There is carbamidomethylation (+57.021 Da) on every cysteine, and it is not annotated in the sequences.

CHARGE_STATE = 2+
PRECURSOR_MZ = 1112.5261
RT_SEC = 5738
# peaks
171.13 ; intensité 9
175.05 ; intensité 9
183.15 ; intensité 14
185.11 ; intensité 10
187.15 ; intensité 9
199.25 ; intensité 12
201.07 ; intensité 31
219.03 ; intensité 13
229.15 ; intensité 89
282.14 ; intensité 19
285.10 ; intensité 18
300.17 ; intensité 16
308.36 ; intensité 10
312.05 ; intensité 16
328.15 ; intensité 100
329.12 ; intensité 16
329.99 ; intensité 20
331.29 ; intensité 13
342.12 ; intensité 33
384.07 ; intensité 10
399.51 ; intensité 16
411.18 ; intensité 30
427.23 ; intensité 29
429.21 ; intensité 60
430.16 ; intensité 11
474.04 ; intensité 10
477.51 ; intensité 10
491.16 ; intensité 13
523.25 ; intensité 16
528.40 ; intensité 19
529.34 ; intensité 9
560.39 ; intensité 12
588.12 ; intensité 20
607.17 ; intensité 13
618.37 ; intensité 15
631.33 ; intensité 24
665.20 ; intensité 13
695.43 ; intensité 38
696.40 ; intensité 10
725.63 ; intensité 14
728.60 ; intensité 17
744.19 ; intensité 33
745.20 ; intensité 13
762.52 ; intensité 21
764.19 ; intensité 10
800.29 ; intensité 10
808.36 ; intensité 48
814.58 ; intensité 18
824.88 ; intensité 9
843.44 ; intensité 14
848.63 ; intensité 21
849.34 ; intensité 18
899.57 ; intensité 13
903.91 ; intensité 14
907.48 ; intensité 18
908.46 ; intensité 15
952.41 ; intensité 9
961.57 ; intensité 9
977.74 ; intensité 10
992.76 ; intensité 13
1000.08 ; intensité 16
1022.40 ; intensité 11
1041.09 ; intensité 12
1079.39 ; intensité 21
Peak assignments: 175.05 y1, 523.25 y4, 695.43 y6, 808.36 y7, 907.48 y8, 1022.40 y9, 1079.39 y10, 899.57 y16^2+, 229.15 b2, 328.15 b3, 427.23 b4, 528.40 b5, 201.07 a2, 300.17 a3, 696.40 y6 iso1
Top hit: VEVVTPEDYLGDVIGDM[Oxidation]NSR [99%]
Modified residues: oxidation on M17
From protein: Elongation factor G (fusA, A0A147J999)
Observed mass: 2223.038 Da
Order not shown by the fragments: V1-E2, P6-L10, G15-D16, M17-S19

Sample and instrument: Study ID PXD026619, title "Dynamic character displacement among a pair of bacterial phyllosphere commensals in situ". Organisms in this study: Rhizobium sp. Leaf68 and Sphingomonas sp. Leaf257. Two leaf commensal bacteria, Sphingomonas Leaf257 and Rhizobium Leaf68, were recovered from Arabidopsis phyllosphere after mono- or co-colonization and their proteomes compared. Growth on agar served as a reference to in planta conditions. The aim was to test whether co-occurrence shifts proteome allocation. Protease for the digest: trypsin. Run on Orbitrap Fusion, fragmented with HCD. Expect fragment mass errors of up to 0.5 m/z.